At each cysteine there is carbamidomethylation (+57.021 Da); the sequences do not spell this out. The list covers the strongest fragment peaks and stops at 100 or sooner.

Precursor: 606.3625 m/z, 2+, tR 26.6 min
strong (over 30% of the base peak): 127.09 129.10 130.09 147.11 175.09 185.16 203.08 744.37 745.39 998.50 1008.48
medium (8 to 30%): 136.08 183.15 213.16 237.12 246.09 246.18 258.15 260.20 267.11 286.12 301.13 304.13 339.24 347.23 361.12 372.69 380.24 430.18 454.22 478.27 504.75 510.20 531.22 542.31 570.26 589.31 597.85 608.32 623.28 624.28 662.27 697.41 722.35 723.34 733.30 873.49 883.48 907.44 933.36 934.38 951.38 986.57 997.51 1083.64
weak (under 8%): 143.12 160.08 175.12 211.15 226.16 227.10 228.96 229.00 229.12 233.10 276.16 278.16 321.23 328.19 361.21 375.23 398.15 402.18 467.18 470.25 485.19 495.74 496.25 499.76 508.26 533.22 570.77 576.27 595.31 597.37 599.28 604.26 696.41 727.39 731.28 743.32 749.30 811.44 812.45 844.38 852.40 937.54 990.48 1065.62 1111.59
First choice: KPIKPLCVEK
Chance of being right: 99%
Theoretical neutral mass: 1210.7108 Da; Share of listed intensity explained: 27%; Bond coverage: 7 of 9; Observed mass: 1210.710 Da; Peptide ends: one end was not made by the enzyme
Fragment matches:
129.10	y1-18
130.09	y1-17
147.11	y1
226.16	b2
258.15	y2-18
276.16	y2
321.23	b3-18
339.24	b3
375.23	y3
470.25	PLCV internal
542.31	y9(2+)
597.37	prec-18(2+)
597.85	prec-17(2+)
599.28	PLCVE internal
727.39	y6-18
745.39	y6
873.49	y7
986.57	y8
1065.62	b9
1083.64	y9

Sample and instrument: Experimental condition: organism: Metallosphaera javensis; material: whole cells; treatment: none (host monoculture). Proteins were subjected to digestion with trypsin. Recorded with HCD fragmentation (instrument: Orbitrap Exploris 480).